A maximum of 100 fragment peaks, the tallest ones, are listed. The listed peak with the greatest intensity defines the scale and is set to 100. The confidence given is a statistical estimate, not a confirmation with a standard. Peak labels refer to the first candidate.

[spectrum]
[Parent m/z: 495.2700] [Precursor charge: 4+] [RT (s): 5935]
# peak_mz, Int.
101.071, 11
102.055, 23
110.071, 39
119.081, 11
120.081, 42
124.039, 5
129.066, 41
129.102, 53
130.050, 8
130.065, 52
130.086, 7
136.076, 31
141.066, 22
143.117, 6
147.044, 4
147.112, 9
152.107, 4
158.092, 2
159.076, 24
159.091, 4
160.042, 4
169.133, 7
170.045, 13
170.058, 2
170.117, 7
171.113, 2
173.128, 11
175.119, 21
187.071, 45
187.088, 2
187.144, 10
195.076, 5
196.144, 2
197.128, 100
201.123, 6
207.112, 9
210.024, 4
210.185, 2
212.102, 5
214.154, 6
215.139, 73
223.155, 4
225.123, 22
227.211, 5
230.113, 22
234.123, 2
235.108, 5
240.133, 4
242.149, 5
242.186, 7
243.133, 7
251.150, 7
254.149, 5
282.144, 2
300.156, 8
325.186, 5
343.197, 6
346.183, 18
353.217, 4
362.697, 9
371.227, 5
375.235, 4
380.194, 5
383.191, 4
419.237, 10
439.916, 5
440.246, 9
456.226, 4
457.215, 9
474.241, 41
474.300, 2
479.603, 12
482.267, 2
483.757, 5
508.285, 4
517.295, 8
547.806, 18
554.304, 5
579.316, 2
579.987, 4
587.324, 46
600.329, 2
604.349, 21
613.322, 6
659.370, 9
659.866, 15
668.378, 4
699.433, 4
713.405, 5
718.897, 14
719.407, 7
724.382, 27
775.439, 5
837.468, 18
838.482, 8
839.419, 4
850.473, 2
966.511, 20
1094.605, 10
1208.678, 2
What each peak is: y1 at 175.119; y3 at 346.183; y4 at 474.241; y5 at 587.324; y6 at 724.382; y6^2+ at 362.697; y7 at 837.468; y7^2+ at 419.237; y8 at 966.511; y8^2+ at 483.757; y9 at 1094.605; y9^2+ at 547.806; y10^2+ at 604.349; y11^2+ at 668.378; y12^2+ at 718.897; y12^3+ at 479.603; y13^2+ at 775.439; y13^3+ at 517.295; y15^3+ at 579.316; b2 at 243.133; b3 at 300.156; y1-17 at 158.092; y4-17 at 457.215; y11-18^2+ at 659.370; y11-17^2+ at 659.866; b2-18 at 225.123; b3-18 at 282.144; a1 at 102.055; a2 at 215.139; int IG-28 at 143.117; int GE-28 at 159.076; int IG at 171.113; int GE at 187.071; int TQ-18 at 212.102; int QL-28 at 214.154; int LH-28 at 223.155; int TQ at 230.113; int QL at 242.149; int LK at 242.186; int LH at 251.150; int LTQ-18 at 325.186; int LTQ at 343.197; int LKE-18 at 353.217; int LKE at 371.227; int ELH at 380.194; int KELH at 508.285; immonium Q at 101.071; immonium H at 110.071
Peptide call: EIGELTQLKELHIQGNR (very likely)
Modifications: none | Elemental formula: C85H144N26O28 | Monoisotopic mass: 1977.0643 Da | Share of listed intensity explained: 54% | Cleavages seen: 14 of 16 | Order not fixed by the main ion series: E1-I2, G15-N16

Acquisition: Species of origin: Homo sapiens. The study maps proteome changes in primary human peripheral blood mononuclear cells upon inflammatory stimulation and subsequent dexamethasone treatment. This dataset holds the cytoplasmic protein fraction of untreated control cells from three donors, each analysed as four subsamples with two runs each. Digested with trypsin. The fragments were produced by HCD.